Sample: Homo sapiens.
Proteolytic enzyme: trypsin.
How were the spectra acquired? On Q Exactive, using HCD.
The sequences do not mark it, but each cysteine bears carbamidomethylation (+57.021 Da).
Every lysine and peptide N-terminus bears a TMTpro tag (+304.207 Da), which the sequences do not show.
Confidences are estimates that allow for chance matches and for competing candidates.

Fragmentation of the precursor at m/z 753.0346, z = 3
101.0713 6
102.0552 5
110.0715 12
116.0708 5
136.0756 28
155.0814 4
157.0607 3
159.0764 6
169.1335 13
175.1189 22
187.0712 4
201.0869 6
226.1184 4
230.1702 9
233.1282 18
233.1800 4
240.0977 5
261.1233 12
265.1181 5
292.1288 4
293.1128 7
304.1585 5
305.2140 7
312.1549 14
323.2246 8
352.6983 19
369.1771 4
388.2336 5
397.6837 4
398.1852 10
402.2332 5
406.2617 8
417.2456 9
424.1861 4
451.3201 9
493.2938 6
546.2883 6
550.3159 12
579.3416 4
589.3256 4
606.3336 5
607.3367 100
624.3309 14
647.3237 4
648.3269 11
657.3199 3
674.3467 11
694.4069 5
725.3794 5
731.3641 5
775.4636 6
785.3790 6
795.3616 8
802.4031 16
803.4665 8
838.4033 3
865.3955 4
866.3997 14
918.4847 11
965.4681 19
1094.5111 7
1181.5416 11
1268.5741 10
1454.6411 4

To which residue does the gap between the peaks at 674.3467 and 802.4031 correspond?
Peak-to-peak difference 128.0564; matches glutamine (Q), residue mass 128.0586.

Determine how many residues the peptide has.
18 residues in total.

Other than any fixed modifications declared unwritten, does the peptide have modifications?
No modification to report.

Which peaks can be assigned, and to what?
607.3367 -> b4; 136.0756 -> Imm-Y; 175.1189 -> y1; 965.4681 -> y7; 802.4031 -> y6; 312.1549 -> internal-PVD; 550.3159 -> b3; 674.3467 -> y5; 918.4847 -> b7; 1181.5416 -> y9; 1268.5741 -> y10; 417.2456 -> y3; 406.2617 -> b1; 1094.5111 -> y8; 305.2140 -> tag ion; 293.1128 -> internal-EY; 785.3790 -> y6-NH3; 546.2883 -> y4; 101.0713 -> Imm-Q; 159.0764 -> internal-AS; 493.2938 -> b2; 102.0552 -> Imm-E; 265.1181 -> internal-EY-CO; 304.1585 -> y2; 579.3416 -> a4; 589.3256 -> b4-H2O; 155.0814 -> internal-GP; 1454.6411 -> y12; 187.0712 -> internal-DA; 292.1288 -> internal-YQ; 369.1771 -> internal-GPVD; 657.3199 -> y5-NH3

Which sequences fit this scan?
TSGGPVDASSEYQQELER
ID confidence: high, 99%

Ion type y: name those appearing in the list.
y1, y2, y3, y4, y5, y6, y7, y8, y9, y10 and y12.

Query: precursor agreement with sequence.
The m/z calculates to 753.0350, so the error is -0.5 ppm.

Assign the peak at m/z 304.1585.
m/z 304.1585: y2, the last 2 residues (ER), charge 1+.